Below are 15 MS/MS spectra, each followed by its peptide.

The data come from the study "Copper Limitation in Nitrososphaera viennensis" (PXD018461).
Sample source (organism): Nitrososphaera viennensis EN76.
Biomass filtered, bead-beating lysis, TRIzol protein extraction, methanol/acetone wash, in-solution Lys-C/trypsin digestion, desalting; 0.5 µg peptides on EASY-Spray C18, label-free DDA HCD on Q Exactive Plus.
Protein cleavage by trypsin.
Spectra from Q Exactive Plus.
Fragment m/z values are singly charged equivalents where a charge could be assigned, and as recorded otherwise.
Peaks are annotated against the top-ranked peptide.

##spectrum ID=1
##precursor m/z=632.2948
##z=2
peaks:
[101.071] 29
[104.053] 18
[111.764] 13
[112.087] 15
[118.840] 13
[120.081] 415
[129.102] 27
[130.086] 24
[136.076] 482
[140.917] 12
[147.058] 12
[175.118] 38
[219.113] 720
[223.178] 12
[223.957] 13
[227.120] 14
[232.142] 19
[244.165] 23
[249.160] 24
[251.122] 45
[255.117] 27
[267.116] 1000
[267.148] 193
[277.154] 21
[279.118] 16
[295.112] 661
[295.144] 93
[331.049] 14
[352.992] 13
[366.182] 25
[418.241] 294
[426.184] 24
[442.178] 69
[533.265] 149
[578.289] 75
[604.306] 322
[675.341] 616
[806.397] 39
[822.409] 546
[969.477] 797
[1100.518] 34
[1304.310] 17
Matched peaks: 267.12 (a2) | 969.48 (y9) | 219.11 (FA internal) | 295.11 (b2) | 675.34 (y7) | 822.41 (y8) | 136.08 (imm. Y) | 120.08 (imm. F) | 604.31 (y6) | 418.24 (y4) | 267.15 (FF-28 internal) | 533.27 (y5) | 295.14 (FF internal) | 442.18 (b3) | 251.12 (MF-28 internal) | 175.12 (y1) | 1100.52 (y10) | 366.18 (FFA internal) | 426.18 (MFF internal) | 232.14 (y2) | 104.05 (imm. M) | 279.12 (MF internal) | 112.09 (imm. R-17)
Possible peptides:
#1 YMFFAADSVGR [near certain]
Chemical formula: C58H82N14O16S | Monoisotopic mass: 1262.5754 Da | Intensity explained: 94% | Organism: Nitrososphaera viennensis | Observed mass: 1262.575 Da

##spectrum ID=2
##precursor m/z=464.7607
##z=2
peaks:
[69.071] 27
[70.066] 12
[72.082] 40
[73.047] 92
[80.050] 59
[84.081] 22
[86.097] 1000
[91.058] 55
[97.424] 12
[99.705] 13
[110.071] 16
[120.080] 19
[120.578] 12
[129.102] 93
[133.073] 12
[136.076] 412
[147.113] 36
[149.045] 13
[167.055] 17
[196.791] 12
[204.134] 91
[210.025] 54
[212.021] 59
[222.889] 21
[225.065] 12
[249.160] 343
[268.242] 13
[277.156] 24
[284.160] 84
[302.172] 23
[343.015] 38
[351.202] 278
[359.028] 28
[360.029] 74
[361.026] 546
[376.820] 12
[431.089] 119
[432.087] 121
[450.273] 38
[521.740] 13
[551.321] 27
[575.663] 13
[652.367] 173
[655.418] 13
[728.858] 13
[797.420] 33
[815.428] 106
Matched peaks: 86.10 (imm. L/I) | 136.08 (imm. Y) | 249.16 (a2) | 351.20 (y3) | 652.37 (y6) | 815.43 (y7) | 129.10 (y1-18) | 204.13 (y2) | 284.16 (TTV-18 internal) | 72.08 (imm. V) | 450.27 (y4) | 147.11 (y1) | 797.42 (y7-18) | 551.32 (y5) | 277.16 (b2) | 302.17 (TTV internal) | 84.08 (imm. K-17) | 120.08 (imm. F)
Possible peptides:
#1 IYTTVFGK [near certain]
Chemical formula: C45H69N9O12 | Monoisotopic mass: 927.5066 Da | Intensity explained: 65% | Organism: Nitrososphaera viennensis | Observed mass: 927.507 Da

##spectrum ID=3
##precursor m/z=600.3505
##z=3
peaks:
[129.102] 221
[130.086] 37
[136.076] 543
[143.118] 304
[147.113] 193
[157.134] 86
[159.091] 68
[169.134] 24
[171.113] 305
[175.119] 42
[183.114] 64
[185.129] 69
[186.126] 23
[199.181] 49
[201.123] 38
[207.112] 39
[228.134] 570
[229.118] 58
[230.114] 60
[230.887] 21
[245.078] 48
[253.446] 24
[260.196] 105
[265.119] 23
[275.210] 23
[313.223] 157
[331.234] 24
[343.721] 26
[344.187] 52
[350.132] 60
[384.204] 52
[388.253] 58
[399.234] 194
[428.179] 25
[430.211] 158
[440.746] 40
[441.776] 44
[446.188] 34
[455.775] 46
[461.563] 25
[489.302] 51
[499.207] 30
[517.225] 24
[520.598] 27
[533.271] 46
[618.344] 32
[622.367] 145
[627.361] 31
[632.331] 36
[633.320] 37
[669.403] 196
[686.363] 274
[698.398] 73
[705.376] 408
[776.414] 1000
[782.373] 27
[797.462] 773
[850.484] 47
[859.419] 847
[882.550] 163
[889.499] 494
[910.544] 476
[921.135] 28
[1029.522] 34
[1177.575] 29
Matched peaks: 776.41 (y8) | 797.46 (b7) | 889.50 (y9) | 910.54 (b8) | 705.38 (y7) | 171.11 (b2) | 143.12 (a2) | 129.10 (y1-18) | 669.40 (b6) | 399.23 (b7^2) | 147.11 (y1) | 882.55 (a8) | 313.22 (y3-18) | 260.20 (y2) | 157.13 (AL-28 internal) | 185.13 (AL internal) | 230.11 (TQ internal) | 388.25 (y4) | 344.19 (y7-18^2) | 489.30 (y5) | 850.48 (y16^2) | 455.78 (b8^2) | 130.09 (y1-17) | 618.34 (y6) | 331.23 (y3)
Possible peptides:
#1 VALRTQQIIASETGAIK [near certain]
Chemical formula: C78H139N23O25 | Monoisotopic mass: 1798.0312 Da | Intensity explained: 59% | Organism: Nitrososphaera viennensis | Observed mass: 1798.030 Da

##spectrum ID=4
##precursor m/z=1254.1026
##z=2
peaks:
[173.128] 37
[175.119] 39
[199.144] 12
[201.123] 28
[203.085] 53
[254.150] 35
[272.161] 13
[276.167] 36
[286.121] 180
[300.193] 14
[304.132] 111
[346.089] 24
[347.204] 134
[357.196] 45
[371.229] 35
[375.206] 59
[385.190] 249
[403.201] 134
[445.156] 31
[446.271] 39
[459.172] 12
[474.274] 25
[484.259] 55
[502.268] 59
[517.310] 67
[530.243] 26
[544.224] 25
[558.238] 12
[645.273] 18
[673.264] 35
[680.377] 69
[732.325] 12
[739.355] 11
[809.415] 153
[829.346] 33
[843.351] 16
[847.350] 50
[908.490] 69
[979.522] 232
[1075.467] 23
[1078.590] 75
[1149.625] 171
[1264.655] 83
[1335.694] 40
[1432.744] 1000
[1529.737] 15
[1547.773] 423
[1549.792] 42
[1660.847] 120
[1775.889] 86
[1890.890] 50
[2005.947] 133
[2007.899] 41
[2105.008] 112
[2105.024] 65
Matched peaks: 1432.74 (y14) | 1547.77 (y15) | 385.19 (b4-18) | 979.52 (y9) | 286.12 (b3-18) | 1149.63 (y11) | 809.42 (y7) | 347.20 (y3) | 403.20 (b4) | 2005.95 (y19) | 1660.85 (y16) | 2105.01 (y20) | 304.13 (b3) | 1775.89 (y17) | 1264.66 (y12) | 1078.59 (y10) | 680.38 (y6) | 908.49 (y8) | 517.31 (y5) | 375.21 (a4) | 502.27 (b5) | 484.26 (b5-18) | 203.09 (b2) | 847.35 (b8) | 1890.89 (y18) | 1335.69 (y13) | 446.27 (y4) | 175.12 (y1) | 173.13 (TV-28 internal) | 276.17 (y2) | 371.23 (ATVV internal) | 254.15 (ATV-18 internal) | 829.35 (b8-18) | 445.16 (VDDD internal) | 201.12 (TV internal) | 474.27 (a5) | 346.09 (DDD internal) | 1075.47 (b10) | 300.19 (TVV internal) | 272.16 (ATV internal) | 732.33 (b7) | 459.17 (DDDI internal) | 199.14 (VV internal)
Possible peptides:
#1 MATVVDDDIDPADAVAVEYAVATR [near certain]
Chemical formula: C107H171N27O40S | Monoisotopic mass: 2506.1897 Da | Intensity explained: 93% | Organism: Nitrososphaera viennensis | Observed mass: 2506.191 Da

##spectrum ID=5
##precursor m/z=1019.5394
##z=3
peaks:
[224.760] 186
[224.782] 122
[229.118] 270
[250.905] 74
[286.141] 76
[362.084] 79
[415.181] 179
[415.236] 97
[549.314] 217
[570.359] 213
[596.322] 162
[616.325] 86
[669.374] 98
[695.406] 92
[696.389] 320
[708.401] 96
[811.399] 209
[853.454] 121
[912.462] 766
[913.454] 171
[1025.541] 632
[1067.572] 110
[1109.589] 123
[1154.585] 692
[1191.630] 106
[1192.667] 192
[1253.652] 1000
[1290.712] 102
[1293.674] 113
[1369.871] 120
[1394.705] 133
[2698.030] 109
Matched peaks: 1253.65 (y11) | 912.46 (y8) | 1154.59 (y10) | 1025.54 (y9) | 696.39 (y6) | 229.12 (EV internal) | 549.31 (y5) | 811.40 (y7) | 415.18 (VEGE internal) | 596.32 (b10^2) | 1109.59 (y20-18^2) | 1191.63 (b10) | 1290.71 (b11) | 415.24 (b4-18) | 695.41 (PKLQEV internal) | 286.14 (VEG internal)
Possible peptides:
#1 ALTFYPKLQEVVEGEVVEITDFGAFVR [very likely]
Chemical formula: C143H218N32O42 | Monoisotopic mass: 3055.5906 Da | Intensity explained: 71% | Organism: Nitrososphaera viennensis | Observed mass: 3055.596 Da

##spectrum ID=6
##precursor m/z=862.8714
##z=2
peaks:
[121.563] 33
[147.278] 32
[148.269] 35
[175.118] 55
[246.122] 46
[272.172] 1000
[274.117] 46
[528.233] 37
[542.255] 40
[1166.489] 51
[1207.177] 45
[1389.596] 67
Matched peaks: 272.17 (y2) | 175.12 (y1) | 1166.49 (y10) | 274.12 (b2) | 246.12 (a2)
Possible peptides:
#1 SWGEVC[Carbamidomethyl]DM[Oxidation]TAGKDPR [very likely]
Chemical formula: C70H109N21O26S2 | Monoisotopic mass: 1723.7294 Da | Intensity explained: 81% | Organism: Nitrososphaera viennensis | Observed mass: 1723.728 Da

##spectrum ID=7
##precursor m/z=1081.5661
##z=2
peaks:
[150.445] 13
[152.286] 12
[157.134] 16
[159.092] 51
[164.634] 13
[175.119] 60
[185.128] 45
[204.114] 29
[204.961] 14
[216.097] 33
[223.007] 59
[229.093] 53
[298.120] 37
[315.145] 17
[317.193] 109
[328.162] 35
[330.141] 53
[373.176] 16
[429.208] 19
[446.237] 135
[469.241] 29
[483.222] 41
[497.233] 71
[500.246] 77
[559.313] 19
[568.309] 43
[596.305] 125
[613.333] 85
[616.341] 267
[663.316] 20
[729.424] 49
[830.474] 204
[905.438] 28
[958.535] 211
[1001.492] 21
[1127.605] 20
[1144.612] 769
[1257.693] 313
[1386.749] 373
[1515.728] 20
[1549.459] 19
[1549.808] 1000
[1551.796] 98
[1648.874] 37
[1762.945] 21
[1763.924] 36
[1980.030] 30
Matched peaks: 1549.81 (y13) | 1144.61 (y10) | 1386.75 (y12) | 1257.69 (y11) | 616.34 (y6) | 958.54 (y9) | 830.47 (y8) | 446.24 (y4) | 596.31 (b6-17) | 317.19 (y3) | 613.33 (b6) | 497.23 (b5-17) | 175.12 (y1) | 229.09 (NN internal) | 330.14 (TNN internal) | 159.09 (imm. W) | 729.42 (y7) | 185.13 (b2) | 1648.87 (y14) | 328.16 (NNV internal) | 216.10 (TN internal) | 905.44 (b8) | 1001.49 (b9-17) | 429.21 (y4-17) | 559.31 (y5) | 315.15 (WQ internal) | 157.13 (a2)
Possible peptides:
#1 IATNNVYEIWQTLGIEAAR [near certain]
Chemical formula: C97H152N26O30 | Monoisotopic mass: 2161.1168 Da | Intensity explained: 87% | Organism: Nitrososphaera viennensis | Observed mass: 2161.118 Da

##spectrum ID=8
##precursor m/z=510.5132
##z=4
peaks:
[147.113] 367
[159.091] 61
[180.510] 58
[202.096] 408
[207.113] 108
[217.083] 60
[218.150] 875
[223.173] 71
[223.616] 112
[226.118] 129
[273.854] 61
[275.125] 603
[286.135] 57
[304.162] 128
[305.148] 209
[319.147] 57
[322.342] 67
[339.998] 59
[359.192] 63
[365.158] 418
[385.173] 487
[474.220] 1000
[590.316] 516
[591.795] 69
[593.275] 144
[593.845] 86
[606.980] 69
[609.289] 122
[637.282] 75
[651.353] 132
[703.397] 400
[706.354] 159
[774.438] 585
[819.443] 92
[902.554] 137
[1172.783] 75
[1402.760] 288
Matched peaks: 474.22 (b4) | 218.15 (y2) | 275.13 (b2) | 774.44 (y8) | 590.32 (y6) | 385.17 (b3-18) | 202.10 (b3^2) | 703.40 (y7) | 147.11 (y1) | 1402.76 (y14) | 651.35 (y13^2) | 609.29 (a5) | 593.85 (y12^2) | 637.28 (b5) | 217.08 (TD internal) | 319.15 (b5^2)
Possible peptides:
#1 HHQAYTDGLNKALGSLDAK [near certain]
Chemical formula: C88H139N27O29 | Monoisotopic mass: 2038.0232 Da | Intensity explained: 72% | Organism: Nitrososphaera viennensis | Observed mass: 2038.024 Da

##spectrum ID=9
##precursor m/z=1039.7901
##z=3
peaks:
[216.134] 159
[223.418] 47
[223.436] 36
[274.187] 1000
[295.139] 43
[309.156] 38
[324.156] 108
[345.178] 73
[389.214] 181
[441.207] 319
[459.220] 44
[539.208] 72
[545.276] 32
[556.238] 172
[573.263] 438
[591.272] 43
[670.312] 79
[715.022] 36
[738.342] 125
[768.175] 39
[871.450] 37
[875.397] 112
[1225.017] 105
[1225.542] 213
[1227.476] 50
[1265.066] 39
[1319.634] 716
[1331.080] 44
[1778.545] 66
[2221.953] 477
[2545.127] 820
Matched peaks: 274.19 (y2) | 1319.63 (y11) | 2221.95 (y18) | 573.26 (b5) | 441.21 (b4-18) | 389.21 (y3) | 556.24 (b5-17) | 216.13 (SK internal) | 738.34 (y6) | 875.40 (y7) | 324.16 (PPE internal) | 670.31 (b6) | 345.18 (b3) | 459.22 (b4) | 591.27 (y5) | 309.16 (NPP internal)
Possible peptides:
#1 [Acetyl]-SSKNNPPEPC[Carbamidomethyl]QYC[Carbamidomethyl]GHPFSLHFSDDVR [very likely]
Chemical formula: C134H193N39O44S2 | Monoisotopic mass: 3116.3505 Da | Intensity explained: 71% | Organism: Nitrososphaera viennensis | Observed mass: 3116.348 Da

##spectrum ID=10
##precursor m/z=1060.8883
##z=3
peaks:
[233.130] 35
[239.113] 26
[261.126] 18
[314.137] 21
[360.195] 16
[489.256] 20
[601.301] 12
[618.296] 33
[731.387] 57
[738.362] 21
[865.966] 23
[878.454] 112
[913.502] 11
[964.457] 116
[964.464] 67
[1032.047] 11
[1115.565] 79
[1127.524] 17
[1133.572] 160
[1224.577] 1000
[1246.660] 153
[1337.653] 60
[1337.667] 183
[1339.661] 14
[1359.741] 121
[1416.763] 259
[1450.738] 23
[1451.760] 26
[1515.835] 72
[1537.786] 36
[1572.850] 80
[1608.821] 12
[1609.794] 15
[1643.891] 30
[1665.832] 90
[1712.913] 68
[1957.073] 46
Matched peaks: 1224.58 (y10) | 1416.76 (b13) | 1133.57 (b10) | 1246.66 (b11) | 1359.74 (b12) | 964.46 (y8) | 878.45 (b7) | 1665.83 (y15) | 1572.85 (b15) | 1115.57 (b10-18) | 1515.84 (b14) | 1712.91 (b17-18) | 1337.65 (y11) | 731.39 (b6) | 1957.07 (b19) | 1537.79 (y13) | 618.30 (b5) | 1643.89 (b16) | 239.11 (b2) | 1450.74 (y12) | 865.97 (b17^2) | 738.36 (y6) | 489.26 (b4) | 1127.52 (y9) | 601.30 (y5) | 1608.82 (y14) | 913.50 (b18-18^2)
Possible peptides:
#1 HTHLEIFPSAILGVGASIIPYPEHNQSPR [near certain]
Chemical formula: C145H222N40O41 | Monoisotopic mass: 3179.6516 Da | Intensity explained: 87% | Organism: Nitrososphaera viennensis | Observed mass: 3179.643 Da

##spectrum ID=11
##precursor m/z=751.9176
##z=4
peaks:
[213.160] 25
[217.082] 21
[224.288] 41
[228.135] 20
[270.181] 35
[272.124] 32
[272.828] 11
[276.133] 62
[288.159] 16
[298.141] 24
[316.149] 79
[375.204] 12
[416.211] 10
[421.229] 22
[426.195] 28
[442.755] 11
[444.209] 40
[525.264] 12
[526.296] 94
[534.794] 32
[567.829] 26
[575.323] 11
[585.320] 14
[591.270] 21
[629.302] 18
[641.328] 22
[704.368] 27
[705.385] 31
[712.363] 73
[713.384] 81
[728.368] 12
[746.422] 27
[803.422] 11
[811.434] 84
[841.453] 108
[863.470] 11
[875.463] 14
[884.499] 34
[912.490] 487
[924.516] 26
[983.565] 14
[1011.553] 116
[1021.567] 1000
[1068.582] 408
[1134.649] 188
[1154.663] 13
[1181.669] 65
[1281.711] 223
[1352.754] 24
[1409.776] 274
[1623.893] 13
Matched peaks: 1021.57 (y9) | 912.49 (b9) | 1068.58 (b11) | 1409.78 (y13) | 1281.71 (y11) | 1134.65 (y10) | 1011.55 (b10) | 841.45 (b8) | 526.30 (y4) | 811.43 (y7) | 713.38 (b7) | 316.15 (VTD internal) | 712.36 (y6) | 1181.67 (b12) | 276.13 (GAF internal) | 270.18 (VGI internal) | 884.50 (a9) | 272.12 (DVG internal) | 534.79 (b11^2) | 705.39 (y13^2) | 746.42 (y14-17^2) | 567.83 (y10^2) | 924.52 (y8) | 213.16 (b2) | 1352.75 (y12) | 298.14 (VTD-18 internal) | 421.23 (b8^2) | 641.33 (y5) | 217.08 (TD internal) | 228.14 (AVG internal) | 983.57 (a10) | 1623.89 (y15) | 375.20 (VGAF internal) | 803.42 (y15-18^2)
Possible peptides:
#1 LVDRGTAQAVGIVTDVGAFLPIVADHLEK [near certain]
Chemical formula: C135H222N36O41 | Monoisotopic mass: 3003.6393 Da | Intensity explained: 92% | Organism: Nitrososphaera viennensis | Observed mass: 3003.641 Da

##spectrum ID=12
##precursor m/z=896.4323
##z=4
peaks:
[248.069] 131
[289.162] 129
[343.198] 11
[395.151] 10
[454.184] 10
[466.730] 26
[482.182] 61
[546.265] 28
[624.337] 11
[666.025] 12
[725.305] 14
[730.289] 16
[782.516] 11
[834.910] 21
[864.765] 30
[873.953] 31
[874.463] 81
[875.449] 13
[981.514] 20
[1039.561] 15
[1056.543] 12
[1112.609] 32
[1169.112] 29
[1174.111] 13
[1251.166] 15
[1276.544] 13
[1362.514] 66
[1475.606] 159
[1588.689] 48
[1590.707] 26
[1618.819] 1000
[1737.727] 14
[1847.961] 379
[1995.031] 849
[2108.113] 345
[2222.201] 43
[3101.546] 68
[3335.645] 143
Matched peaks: 1618.82 (y14) | 1995.03 (y17) | 1847.96 (y16) | 2108.11 (y18) | 1475.61 (b12) | 3335.65 (y28) | 248.07 (b2) | 289.16 (y2) | 3101.55 (y26) | 1362.51 (b11) | 482.18 (b4) | 1588.69 (b13) | 873.95 (y15^2) | 546.27 (y5) | 466.73 (y8^2) | 454.18 (a4) | 395.15 (C[Carbamidomethyl]PH internal)
Possible peptides:
#1 SC[Carbamidomethyl]PHC[Carbamidomethyl]GKEQYDLIFTKPTIFVERTEAGENR [very likely]
Chemical formula: C155H240N44O50S2 | Monoisotopic mass: 3581.7031 Da | Intensity explained: 89% | Organism: Nitrososphaera viennensis | Observed mass: 3581.700 Da

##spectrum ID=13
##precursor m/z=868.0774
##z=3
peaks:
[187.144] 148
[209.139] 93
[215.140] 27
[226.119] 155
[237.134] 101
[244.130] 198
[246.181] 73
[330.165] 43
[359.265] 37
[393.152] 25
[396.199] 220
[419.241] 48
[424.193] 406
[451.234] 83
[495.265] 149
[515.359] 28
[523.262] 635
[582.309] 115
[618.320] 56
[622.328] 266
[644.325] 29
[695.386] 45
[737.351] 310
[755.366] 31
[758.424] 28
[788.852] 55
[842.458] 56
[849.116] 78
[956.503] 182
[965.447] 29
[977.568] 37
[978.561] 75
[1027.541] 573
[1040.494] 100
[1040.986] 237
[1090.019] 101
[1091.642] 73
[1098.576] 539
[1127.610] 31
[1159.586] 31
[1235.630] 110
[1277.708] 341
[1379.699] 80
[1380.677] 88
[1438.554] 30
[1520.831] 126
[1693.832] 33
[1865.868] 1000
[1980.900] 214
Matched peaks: 1865.87 (y16) | 523.26 (b5) | 1027.54 (y8) | 1098.58 (y9) | 424.19 (b4) | 737.35 (b7) | 622.33 (b6) | 396.20 (a4) | 1980.90 (y17) | 956.50 (y7) | 495.27 (a5) | 582.31 (y4) | 1235.63 (y10) | 1090.02 (y19^2) | 237.13 (HV internal) | 1040.49 (y18^2) | 209.14 (HV-28 internal) | 1379.70 (y12) | 842.46 (y6) | 618.32 (y10^2) | 419.24 (y3) | 695.39 (y5) | 965.45 (b9)
Possible peptides:
#1 TGQHVVDPMEEGSHAANFLYMLR [near certain]
Chemical formula: C113H172N32O35S2 | Monoisotopic mass: 2601.2104 Da | Intensity explained: 72% | Organism: Nitrososphaera viennensis | Observed mass: 2601.210 Da

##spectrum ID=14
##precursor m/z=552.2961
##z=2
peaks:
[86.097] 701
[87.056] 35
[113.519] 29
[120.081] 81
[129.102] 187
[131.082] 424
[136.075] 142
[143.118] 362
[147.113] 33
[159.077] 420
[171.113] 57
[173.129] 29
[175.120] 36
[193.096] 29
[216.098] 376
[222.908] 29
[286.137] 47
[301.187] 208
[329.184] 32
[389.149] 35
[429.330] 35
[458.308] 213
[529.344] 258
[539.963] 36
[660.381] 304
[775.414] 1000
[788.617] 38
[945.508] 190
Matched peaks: 775.41 (y7) | 86.10 (imm. L/I) | 131.08 (a2) | 159.08 (b2) | 216.10 (b3) | 143.12 (GI-28 internal) | 660.38 (y6) | 529.34 (y5) | 458.31 (y4) | 301.19 (a4) | 945.51 (y9) | 171.11 (GI internal) | 286.14 (GID internal) | 175.12 (y1) | 389.15 (DMAA internal) | 329.18 (b4)
Possible peptides:
#1 SAGIDMAAVLR [near certain]
Chemical formula: C46H82N14O15S | Monoisotopic mass: 1102.5805 Da | Intensity explained: 87% | Organism: Nitrososphaera viennensis | Observed mass: 1102.578 Da

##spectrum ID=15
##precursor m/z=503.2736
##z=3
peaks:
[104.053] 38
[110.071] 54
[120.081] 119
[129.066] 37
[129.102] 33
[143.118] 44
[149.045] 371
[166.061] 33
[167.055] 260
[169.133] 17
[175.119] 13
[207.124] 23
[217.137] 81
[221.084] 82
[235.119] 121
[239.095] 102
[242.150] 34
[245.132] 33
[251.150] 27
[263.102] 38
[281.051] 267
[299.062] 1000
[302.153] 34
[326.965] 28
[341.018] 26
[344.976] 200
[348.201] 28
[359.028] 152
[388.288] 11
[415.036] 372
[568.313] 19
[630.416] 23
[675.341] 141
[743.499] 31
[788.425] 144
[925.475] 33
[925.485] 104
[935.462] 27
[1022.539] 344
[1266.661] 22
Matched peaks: 1022.54 (y9) | 788.43 (y7) | 675.34 (y6) | 925.49 (y8) | 110.07 (imm. H) | 104.05 (imm. M) | 129.07 (b2) | 242.15 (b3) | 302.15 (GIM internal) | 348.20 (LPH internal) | 1266.66 (y11) | 568.31 (y10^2) | 175.12 (y1)
Possible peptides:
#1 AGIMLPHLGENVTR [near certain]
Chemical formula: C65H110N20O19S | Monoisotopic mass: 1506.7977 Da | Intensity explained: 22% | Organism: Nitrososphaera viennensis | Observed mass: 1506.799 Da